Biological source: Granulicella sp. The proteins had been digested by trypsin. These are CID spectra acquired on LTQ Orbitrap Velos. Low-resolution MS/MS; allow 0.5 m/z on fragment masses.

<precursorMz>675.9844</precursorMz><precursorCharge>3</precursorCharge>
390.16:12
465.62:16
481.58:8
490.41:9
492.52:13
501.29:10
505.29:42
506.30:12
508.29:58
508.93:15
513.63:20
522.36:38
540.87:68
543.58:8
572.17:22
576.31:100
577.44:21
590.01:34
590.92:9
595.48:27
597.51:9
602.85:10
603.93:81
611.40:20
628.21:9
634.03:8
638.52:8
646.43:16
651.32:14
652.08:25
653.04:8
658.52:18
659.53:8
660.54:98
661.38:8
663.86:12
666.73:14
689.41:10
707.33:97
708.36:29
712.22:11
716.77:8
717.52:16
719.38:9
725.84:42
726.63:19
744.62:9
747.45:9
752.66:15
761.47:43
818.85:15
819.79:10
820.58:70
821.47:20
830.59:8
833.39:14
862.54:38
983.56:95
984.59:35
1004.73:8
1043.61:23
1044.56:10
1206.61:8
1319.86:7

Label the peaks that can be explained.
m/z 390.16: y4
m/z 505.29: y5
m/z 576.31: y6
m/z 707.33: y7
m/z 820.58: y8
m/z 983.56: y9
m/z 492.52: y9^2+
m/z 597.51: y11^2+
m/z 501.29: b5
m/z 572.17: b6
m/z 719.38: b7
m/z 833.39: b8
m/z 465.62: b9^2+
m/z 1043.61: b10
m/z 522.36: b10^2+
m/z 1206.61: b11
m/z 603.93: b11^2+
m/z 1319.86: b12
m/z 660.54: b12^2+
m/z 725.84: b13^2+
m/z 761.47: b14^2+
m/z 818.85: b15^2+
m/z 862.54: b16^2+
m/z 651.32: b12-H2O^2+
m/z 716.77: b13-H2O^2+
m/z 506.30: y5 iso1
m/z 577.44: y6 iso1
m/z 708.36: y7 iso1
m/z 821.47: y8 iso1
m/z 984.59: y9 iso1
m/z 1044.56: b10 iso1

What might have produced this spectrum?
ADKEGAM[Oxidation]NPIYIMADSGAR, high, 99%